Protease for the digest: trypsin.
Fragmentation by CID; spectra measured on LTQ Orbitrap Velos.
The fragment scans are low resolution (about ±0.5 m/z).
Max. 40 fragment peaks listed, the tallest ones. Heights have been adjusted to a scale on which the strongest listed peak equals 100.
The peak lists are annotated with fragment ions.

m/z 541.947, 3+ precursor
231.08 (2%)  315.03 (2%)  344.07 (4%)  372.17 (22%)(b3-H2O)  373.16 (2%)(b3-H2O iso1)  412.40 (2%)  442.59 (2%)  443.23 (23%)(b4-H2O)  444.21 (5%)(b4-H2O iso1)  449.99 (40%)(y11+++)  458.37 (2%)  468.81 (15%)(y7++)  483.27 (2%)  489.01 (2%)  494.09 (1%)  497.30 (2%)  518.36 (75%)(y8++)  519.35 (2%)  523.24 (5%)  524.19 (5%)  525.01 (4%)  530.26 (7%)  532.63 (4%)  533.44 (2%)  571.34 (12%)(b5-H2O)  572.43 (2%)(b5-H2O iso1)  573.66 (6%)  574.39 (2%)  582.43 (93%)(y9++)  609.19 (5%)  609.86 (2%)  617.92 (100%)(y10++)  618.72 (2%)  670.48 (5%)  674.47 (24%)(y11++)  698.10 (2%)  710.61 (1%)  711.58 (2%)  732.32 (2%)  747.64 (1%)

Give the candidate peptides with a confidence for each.
- EFLAQVNYLYAHR [0.99]

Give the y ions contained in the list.
y7, y8, y9, y10 and y11.

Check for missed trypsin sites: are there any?
There are none.

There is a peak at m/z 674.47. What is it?
You are looking at y11++ at m/z 674.47, which corresponds to the last 11 residues (LAQVNYLYAHR), charge 2+.

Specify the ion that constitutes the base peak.
The ion y10++ accounts for m/z 617.92: the last 10 residues (AQVNYLYAHR), charge 2+.